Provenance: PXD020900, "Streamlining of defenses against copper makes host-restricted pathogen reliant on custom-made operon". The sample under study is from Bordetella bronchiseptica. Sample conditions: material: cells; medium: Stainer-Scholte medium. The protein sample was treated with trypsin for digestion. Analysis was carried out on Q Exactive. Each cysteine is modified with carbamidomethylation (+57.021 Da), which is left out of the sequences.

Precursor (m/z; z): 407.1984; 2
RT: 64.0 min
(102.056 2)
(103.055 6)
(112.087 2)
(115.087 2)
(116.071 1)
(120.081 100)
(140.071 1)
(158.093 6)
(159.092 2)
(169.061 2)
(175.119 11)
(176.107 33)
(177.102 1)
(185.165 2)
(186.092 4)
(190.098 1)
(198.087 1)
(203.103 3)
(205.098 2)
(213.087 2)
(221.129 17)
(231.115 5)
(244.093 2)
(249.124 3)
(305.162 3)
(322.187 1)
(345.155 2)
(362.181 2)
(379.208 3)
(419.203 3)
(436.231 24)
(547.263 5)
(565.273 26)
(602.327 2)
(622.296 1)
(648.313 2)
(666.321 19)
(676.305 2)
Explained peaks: 175.12 -> y1, 322.19 -> y2, 379.21 -> y3, 436.23 -> y4, 565.27 -> y5, 666.32 -> y6, 249.12 -> b2, 158.09 -> y1-NH3, 305.16 -> y2-NH3, 362.18 -> y3-NH3, 419.20 -> y4-NH3, 547.26 -> y5-H2O, 648.31 -> y6-H2O, 231.12 -> b2-H2O, 221.13 -> a2, 177.10 -> GF-CO internal, 205.10 -> GF internal, 244.09 -> EGG internal, 102.06 -> imm. E, 112.09 -> imm. R-NH3, 120.08 -> imm. F
ID: FTEGGFR
Certainty: 99%
Elemental formula: C37H52N10O11
Calculated monoisotopic mass: 812.3817 Da
Intensity explained: 78%
Source protein: Isocitrate dehydrogenase [NADP] (icd, A0ABR4RLH2)
Residues: 238-244
Organism: Bordetella bronchiseptica